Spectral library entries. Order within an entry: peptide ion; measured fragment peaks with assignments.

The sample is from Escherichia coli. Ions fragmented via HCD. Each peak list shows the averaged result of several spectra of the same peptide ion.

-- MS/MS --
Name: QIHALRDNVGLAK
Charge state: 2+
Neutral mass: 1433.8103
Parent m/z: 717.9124
|mass|Relative intensity|Ion|
|:-:|:-:|:-:|
|110.0722|23|imm H|
|129.1031|33|y1-H2O|
|130.0873|16|y1-NH3|
|147.1137|32|y1|
|175.1203|8||
|196.1456|8||
|197.1298|7||
|200.1407|8|y2-H2O|
|214.1563|19|a2|
|218.1513|39|y2|
|224.1410|8|b2-H2O|
|242.1514|5|b2|
|314.1730|21||
|331.2365|7|y3|
|361.2016|6|b3-H2O|
|362.1856|6|b3-NH3|
|379.2114|11|b3|
|388.2582|16|y4|
|432.2338|6|b4-H2O|
|466.2447|6|b8-NH3++|
|524.2932|9|b9++|
|543.7980|15|b10-H2O++|
|544.2907|32|b10-NH3++|
|552.8028|21|b10++|
|597.3444|35|y11++|
|600.3404|11|b11-H2O++|
|600.8371|13|b11-NH3++|
|601.3615|8||
|609.3456|13|b11++|
|635.8589|10|b12-H2O++|
|636.3565|11|b12-NH3++|
|644.8644|14|b12++|
|653.8847|7|y12++|
|685.3775|27||
|700.3985|16||
|708.3700|8||
|708.9126|56|precursor-H2O++|
|709.4064|100|precursor-NH3++|
|834.4645|7|b7|
|985.5860|7|y9|
|1019.5838|6|a9|
|1047.5802|9|b9|
|1056.6249|15|y10|
|1087.5773|7|b10-NH3|
|1104.6016|10|b10|
|1189.6886|8|a11|
|1193.6816|19|y11|
|1200.6644|7|b11-NH3|
|1217.6848|14|b11|
|1288.7256|10|b12|
Confidence: 0.99

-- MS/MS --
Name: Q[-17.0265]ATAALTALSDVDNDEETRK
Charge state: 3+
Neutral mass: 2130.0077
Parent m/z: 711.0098
|mass|Relative intensity|Ion|
|:-:|:-:|:-:|
|147.1123|25|y1|
|175.1185|26||
|183.1131|7||
|183.1487|9||
|185.1647|94||
|199.1798|45||
|201.1232|61||
|212.1026|17||
|213.1594|30||
|215.1382|7||
|216.0978|7||
|229.1173|26||
|245.0746|6||
|260.1959|8||
|266.1141|8|b3-H2O|
|268.1649|7||
|284.1225|26|b3|
|285.1350|10||
|327.1665|9|a4|
|328.1866|30||
|337.1514|22|b4-H2O|
|342.2028|10||
|355.1628|53|b4|
|405.1564|7||
|426.1988|31|b5|
|429.1976|8||
|462.2692|19||
|542.2783|6||
|574.2862|6||
|622.3018|20|b7-H2O|
|639.8123|6||
|652.3009|9||
|654.2867|7|y11++|
|657.3616|9||
|659.8550|7||
|662.3339|19|y5|
|686.2905|7||
|688.8554|7||
|733.3474|24||
|746.3528|18|y13++|
|746.8480|23|y13++ isotope|
|753.3401|22||
|763.4690|41||
|765.3900|18||
|796.8715|10|y14++|
|797.3715|10|y14++ isotope|
|797.8773|11|y14++ 2nd isotope|
|801.8751|7||
|817.4333|7||
|846.4405|10||
|853.4103|24|y15++|
|866.4219|17||
|878.4703|22||
|948.4799|9||
|981.4532|100||
|991.5792|28||
|1006.4354|25|y8|
|1007.4639|9||
|1078.5681|7||
|1135.6201|7||
|1193.5806|37||
|1220.5466|9|y10|
|1307.5773|22|y11|
|1703.5966|9||
Confidence: 0.99